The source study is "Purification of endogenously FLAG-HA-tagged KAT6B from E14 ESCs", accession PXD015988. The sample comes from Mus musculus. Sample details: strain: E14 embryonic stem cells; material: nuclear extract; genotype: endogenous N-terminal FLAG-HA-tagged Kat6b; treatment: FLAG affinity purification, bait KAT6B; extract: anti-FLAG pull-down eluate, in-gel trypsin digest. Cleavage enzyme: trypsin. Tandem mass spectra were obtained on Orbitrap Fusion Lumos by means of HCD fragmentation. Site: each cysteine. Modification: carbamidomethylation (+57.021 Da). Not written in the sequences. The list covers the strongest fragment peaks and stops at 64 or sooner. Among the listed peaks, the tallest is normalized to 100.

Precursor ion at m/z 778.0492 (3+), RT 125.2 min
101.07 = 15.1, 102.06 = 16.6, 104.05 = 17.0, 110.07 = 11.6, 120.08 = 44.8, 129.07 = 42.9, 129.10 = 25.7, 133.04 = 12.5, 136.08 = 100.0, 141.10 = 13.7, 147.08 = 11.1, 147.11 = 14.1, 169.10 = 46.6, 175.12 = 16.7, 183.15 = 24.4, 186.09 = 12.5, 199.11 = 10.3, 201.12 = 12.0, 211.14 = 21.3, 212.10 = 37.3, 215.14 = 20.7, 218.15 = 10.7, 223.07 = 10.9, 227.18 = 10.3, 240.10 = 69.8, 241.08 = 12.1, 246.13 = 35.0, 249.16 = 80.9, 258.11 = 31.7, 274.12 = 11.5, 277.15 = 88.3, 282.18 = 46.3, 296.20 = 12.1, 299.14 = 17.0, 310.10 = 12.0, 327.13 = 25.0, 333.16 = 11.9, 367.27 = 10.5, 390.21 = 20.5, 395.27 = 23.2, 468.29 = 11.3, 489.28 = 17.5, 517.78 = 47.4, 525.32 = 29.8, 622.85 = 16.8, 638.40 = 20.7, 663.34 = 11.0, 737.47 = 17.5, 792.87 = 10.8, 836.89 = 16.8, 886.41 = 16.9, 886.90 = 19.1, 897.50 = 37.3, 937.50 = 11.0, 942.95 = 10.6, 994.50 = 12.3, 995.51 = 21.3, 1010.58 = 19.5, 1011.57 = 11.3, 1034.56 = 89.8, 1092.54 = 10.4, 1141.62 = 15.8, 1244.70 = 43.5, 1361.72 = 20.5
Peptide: EQSPNSNTLGYMLCVIGHIAK
Chance of being right: 99%
Molecular formula: C100H162N28O32S2
Monoisotopic mass: 2331.1351 Da
Mass error: -4.0 ppm
Matched intensity: 37%
Backbone bonds with an ion: 12 of 20
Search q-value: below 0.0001
Species: Mus musculus
Measured neutral mass: 2331.126 Da
Residues whose order the peaks leave open: E1-Q2, P4-L9, G10-Y11, H18-I19
Matched peaks:
136.08: Imm-Y
240.10: b2-H2O
897.50: y8
258.11: b2
525.32: y5
129.10: y1-H2O
327.13: b3-H2O
638.40: y6
1361.72: y12
1010.58: y9
737.47: y7
299.14: int(SPN)
104.05: Imm-M
102.06: a1
1141.62: y10
101.07: Imm-Q
147.11: y1
133.04: Imm-C(cam)
994.50: y18^2+
241.08: b2-NH3
201.12: y2-NH3
110.07: Imm-H
468.29: y4
663.34: y18^3+
218.15: y2